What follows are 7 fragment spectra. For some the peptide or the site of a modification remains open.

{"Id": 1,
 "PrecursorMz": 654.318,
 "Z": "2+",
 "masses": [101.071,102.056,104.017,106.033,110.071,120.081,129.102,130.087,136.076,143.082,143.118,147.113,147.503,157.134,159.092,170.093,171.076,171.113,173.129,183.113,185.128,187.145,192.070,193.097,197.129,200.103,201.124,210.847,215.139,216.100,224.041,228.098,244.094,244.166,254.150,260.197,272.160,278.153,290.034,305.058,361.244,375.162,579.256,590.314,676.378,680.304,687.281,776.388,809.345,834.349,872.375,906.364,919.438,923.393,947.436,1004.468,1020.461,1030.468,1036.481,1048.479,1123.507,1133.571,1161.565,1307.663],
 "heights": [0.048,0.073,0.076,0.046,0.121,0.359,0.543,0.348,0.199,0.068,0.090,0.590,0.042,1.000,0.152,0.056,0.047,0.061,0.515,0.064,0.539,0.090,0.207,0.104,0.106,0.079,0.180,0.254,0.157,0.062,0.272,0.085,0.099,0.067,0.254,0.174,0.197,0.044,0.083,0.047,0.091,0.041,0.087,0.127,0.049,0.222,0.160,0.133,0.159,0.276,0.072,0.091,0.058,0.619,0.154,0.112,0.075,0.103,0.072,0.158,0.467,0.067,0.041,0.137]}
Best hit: ALSLNETD(-18.01)GFMK (70%); or ALSLNET(-18.01)DGFMK (15%)
Same sequence; the site is what is uncertain.
Fragment assignments (top candidate):
147.113,y1
278.153,y2
579.256,y5
680.304,y6
809.345,y7
923.393,y8
1036.481,y9
1123.507,y10
185.128,b2
272.160,b3
129.102,y1-H2O
130.087,y1-NH3
906.364,y8-NH3
254.150,b3-H2O
157.134,a2
244.166,a3
173.129,internal LS-CO
183.113,internal LS-H2O
201.124,internal LS
216.100,internal NE-CO
244.094,internal NE
102.056,immonium E
120.081,immonium F

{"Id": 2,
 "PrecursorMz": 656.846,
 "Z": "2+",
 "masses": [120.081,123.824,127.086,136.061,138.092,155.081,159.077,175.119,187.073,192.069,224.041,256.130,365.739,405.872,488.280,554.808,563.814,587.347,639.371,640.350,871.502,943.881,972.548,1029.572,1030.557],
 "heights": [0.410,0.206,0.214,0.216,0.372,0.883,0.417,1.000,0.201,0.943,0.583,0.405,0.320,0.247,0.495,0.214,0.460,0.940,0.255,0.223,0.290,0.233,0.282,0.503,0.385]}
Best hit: GEPGTGNIVE(+14.02)AVR (85%)
Modifications: methylation on E10
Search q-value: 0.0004
Fragment assignments:
175.119,y1
488.280,y4
587.347,y5
871.502,y8
972.548,y9
1029.572,y10
563.814,y11++
187.073,b2
554.808,y11-H2O++
159.077,a2
256.130,a3
127.086,internal PG-CO
155.081,internal PG

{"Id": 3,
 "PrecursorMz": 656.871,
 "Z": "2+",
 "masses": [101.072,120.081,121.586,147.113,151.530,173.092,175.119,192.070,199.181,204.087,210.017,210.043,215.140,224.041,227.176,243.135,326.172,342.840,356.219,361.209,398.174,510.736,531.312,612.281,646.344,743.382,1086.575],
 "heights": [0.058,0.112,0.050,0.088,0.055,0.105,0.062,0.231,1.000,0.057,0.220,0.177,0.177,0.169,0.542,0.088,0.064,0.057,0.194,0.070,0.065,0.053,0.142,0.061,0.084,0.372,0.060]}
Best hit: IIEITPN(+0.98)GIVDK (99%)
Modifications: deamidation on N7
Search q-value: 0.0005
Fragment assignments:
147.113,y1
361.209,y3
531.312,y5
646.344,y6
1086.575,y10
227.176,b2
356.219,b3
199.181,a2
215.140,internal IT
243.135,internal IE

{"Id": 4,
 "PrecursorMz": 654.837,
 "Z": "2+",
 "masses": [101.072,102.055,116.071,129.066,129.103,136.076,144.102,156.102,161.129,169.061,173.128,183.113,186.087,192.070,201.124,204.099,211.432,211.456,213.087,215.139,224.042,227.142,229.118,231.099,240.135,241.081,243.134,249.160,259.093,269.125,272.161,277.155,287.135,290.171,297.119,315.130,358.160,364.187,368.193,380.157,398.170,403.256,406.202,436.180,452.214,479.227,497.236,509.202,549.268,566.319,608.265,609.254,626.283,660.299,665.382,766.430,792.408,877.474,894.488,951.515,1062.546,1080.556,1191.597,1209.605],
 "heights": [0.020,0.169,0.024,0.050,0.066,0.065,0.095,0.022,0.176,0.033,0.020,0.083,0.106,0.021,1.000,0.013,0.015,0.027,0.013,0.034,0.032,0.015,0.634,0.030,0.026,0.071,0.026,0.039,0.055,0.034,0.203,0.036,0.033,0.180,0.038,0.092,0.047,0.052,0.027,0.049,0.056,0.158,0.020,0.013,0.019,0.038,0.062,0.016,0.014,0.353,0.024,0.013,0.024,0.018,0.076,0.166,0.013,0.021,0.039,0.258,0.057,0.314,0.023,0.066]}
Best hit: VEEGQTVYIE(+14.02)K (70%); or VEEGQTVYIEK(+14.02) (20%)
Same sequence; the site is what is uncertain.
Fragment assignments (top candidate):
290.171,y2
403.256,y3
566.319,y4
665.382,y5
766.430,y6
894.488,y7
951.515,y8
1080.556,y9
1209.605,y10
229.118,b2
358.160,b3
129.103,y1-H2O
272.161,y2-H2O
877.474,y7-NH3
1062.546,y9-H2O
1191.597,y10-H2O
626.283,b6-H2O
201.124,a2
186.087,internal GQ
231.099,internal EE-CO
241.081,internal EE-H2O
249.160,internal YI-CO
259.093,internal EE
269.125,internal GQT-H2O
277.155,internal YI
287.135,internal GQT
297.119,internal EGQ-H2O
315.130,internal EGQ
364.187,internal TVY
101.072,immonium Q
102.055,immonium E
136.076,immonium Y

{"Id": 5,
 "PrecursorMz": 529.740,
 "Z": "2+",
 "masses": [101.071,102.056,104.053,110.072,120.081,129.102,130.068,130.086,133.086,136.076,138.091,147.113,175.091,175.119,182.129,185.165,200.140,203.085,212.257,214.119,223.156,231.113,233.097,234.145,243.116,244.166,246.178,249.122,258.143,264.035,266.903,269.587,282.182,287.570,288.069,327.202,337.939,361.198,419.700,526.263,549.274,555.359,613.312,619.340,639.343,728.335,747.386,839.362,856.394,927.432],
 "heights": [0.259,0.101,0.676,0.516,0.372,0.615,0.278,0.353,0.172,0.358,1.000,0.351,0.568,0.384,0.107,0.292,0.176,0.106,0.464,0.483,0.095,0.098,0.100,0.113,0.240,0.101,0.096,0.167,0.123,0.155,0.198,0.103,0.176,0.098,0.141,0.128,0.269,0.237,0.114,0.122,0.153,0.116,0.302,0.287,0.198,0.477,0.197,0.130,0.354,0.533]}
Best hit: no peptide assigned

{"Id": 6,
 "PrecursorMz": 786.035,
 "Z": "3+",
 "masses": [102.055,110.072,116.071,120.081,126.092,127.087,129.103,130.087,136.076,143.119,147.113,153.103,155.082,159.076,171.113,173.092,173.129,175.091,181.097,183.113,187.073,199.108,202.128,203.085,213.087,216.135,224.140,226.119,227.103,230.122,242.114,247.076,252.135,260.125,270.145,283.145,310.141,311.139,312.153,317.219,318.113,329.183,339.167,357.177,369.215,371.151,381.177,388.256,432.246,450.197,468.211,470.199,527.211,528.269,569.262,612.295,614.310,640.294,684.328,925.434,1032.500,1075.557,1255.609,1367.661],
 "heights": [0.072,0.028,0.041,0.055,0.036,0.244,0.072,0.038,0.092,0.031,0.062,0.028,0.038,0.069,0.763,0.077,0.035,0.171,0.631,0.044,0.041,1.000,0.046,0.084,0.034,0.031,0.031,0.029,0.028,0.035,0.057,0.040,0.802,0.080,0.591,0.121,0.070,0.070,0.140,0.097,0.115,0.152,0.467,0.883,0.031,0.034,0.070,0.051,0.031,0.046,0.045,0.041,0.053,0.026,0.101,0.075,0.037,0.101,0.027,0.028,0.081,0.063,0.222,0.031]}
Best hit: AMDAEAGVMISASHNPVQDN(+0.98)GIK (30%)
Fragment assignments:
147.113,y1
317.219,y3
432.246,y4
1367.661,y13
684.328,y13++
203.085,b2
318.113,b3
129.103,y1-H2O
130.087,y1-NH3
175.091,a2
102.055,immonium E
110.072,immonium H

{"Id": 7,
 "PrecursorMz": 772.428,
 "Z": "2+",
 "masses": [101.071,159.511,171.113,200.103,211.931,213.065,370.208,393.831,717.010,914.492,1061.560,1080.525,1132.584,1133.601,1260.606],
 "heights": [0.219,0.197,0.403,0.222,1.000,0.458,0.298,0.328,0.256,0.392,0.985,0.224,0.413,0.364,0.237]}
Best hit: LGIQAFE(+14.02)PTLVEGR (20%); or LGIQAFEPTLVE(+14.02)GR (15%)
Same sequence; the site is what is uncertain.
Fragment assignments (top candidate):
914.492,y8
1061.560,y9
1132.584,y10
171.113,b2
370.208,internal GIQA
101.071,immonium Q

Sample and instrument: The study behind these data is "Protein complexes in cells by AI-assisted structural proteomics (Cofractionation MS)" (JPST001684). The sample was obtained from Bacillus subtilis subsp. subtilis str. 168. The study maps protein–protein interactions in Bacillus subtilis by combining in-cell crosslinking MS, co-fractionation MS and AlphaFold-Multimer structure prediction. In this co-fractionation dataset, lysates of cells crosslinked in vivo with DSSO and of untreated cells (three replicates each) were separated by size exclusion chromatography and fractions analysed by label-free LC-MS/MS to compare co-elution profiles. The protease here was trypsin. Spectra were acquired on Q Exactive.